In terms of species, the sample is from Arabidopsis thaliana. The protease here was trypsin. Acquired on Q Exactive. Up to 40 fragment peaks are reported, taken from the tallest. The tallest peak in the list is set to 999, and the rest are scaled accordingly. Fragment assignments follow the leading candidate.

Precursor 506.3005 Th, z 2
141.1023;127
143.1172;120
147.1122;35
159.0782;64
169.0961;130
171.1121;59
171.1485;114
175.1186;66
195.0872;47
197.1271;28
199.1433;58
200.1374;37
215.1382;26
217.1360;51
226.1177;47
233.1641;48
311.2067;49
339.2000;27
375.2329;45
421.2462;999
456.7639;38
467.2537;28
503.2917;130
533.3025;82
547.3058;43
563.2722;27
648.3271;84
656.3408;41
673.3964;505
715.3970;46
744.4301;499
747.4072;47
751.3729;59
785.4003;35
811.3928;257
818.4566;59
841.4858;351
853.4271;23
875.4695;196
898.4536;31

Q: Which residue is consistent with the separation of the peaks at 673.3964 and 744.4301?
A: The separation is 71.0337, consistent with alanine (A) at residue mass 71.0371.

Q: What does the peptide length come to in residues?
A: A total of 10 residues.

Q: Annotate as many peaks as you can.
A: 175.1186 [y1], 375.2329 [y3], 503.2917 [y4], 673.3964 [y6], 744.4301 [y7], 841.4858 [y8], 421.2462 [y8^2], 456.7639 [y9^2], 171.1121 [b2], 339.2000 [b4], 143.1172 [a2], 311.2067 [a4], 141.1023 [internal AP-28], 169.0961 [internal AP], 226.1177 [internal PAG]

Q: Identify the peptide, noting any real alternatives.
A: VAPAGLQVTR (confidence 0.99)

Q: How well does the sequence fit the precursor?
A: With a calculated m/z of 506.3009, the error comes to -0.8 ppm.

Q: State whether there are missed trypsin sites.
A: There are none.

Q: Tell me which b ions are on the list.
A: b2 and b4.

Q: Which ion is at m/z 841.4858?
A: You are looking at y8 at m/z 841.4858, which corresponds to the last 8 residues (PAGLQVTR), charge 1+.